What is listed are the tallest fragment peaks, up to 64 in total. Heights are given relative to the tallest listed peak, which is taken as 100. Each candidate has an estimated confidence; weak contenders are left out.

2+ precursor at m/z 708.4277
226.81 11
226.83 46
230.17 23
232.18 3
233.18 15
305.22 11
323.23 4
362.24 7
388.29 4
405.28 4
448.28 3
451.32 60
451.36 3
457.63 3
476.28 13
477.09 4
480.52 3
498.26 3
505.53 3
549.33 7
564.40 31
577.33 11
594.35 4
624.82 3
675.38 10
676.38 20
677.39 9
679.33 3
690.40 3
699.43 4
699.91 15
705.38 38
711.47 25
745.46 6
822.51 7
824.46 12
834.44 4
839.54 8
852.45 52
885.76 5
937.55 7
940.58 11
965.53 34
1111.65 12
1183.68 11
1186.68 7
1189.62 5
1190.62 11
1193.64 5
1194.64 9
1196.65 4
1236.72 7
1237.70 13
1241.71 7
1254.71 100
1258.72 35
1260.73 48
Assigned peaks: y1 451.32; b5 852.45; b4 705.38; b6 965.53; y2 564.40; y3 711.47; precursor-NH3^2+ 699.91; b2 476.28; a5 824.46; b3 577.33; y5 940.58; intact tag 305.22; a4 677.39; y4 839.54; a6 937.55; a3 549.33; y4-NH3 822.51; b1 362.24; b5-H2O 834.44; precursor-H2O^2+ 699.43; a2 448.28
Match: [TMTpro]-GNTQFIK[TMTpro]
How sure: secure, 99%
Mods: a TMTpro tag on the N-terminus and a TMTpro tag on K7; Formula: C52[13C]14H108N12[15N]4O17; Intensity explained: 45%; Cleavages seen: 6 of 6; Species: Bdellovibrio bacteriovorus; Neutral mass: 1414.841 Da; Order taken from the database: none

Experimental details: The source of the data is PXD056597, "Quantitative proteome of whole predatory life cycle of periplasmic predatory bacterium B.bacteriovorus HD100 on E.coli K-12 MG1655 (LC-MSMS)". The biological source of the sample is Bdellovibrio bacteriovorus HD100. The sample was digested using trypsin. The peptides were measured on Orbitrap Fusion Lumos.